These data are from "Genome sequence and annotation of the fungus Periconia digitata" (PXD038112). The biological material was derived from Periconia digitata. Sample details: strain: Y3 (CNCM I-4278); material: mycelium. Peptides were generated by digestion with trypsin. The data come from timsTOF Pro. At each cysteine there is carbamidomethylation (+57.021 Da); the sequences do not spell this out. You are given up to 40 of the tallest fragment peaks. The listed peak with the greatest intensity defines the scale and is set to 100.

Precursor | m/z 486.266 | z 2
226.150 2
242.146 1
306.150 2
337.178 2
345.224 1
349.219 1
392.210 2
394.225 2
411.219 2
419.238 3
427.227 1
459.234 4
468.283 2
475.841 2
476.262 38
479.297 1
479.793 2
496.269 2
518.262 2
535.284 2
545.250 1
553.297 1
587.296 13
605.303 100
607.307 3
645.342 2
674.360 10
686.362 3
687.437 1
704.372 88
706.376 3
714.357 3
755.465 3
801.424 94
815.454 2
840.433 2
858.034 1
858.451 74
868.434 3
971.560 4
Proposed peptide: LGPVEGIMR
Confidence in the match: very strong, 99%
Formula: C42H74N12O12S
Theoretical neutral mass: 970.5270 Da
Bonds covered: 6 of 8
Protein: cAMP-dependent protein kinase regulatory subunit (PDIGIT_LOCUS15636, A0A9W4UV48)
Protein positions: 433-441
Organism: Periconia digitata
Neutral mass: 970.517 Da
Cleavage: one end was not made by the enzyme
Annotated peaks: b_4-H2O at 349.22, y_7-H2O^2 at 392.21, y_3 at 419.24, y_4-NH3 at 459.23, y_4 at 476.26, b_5 at 496.27, b_6-H2O at 535.28, b_6 at 553.30, y_5-H2O at 587.30, y_5 at 605.30, y_6-H2O at 686.36, y_6 at 704.37, y_7 at 801.42, y_8-H2O at 840.43, y_8 at 858.45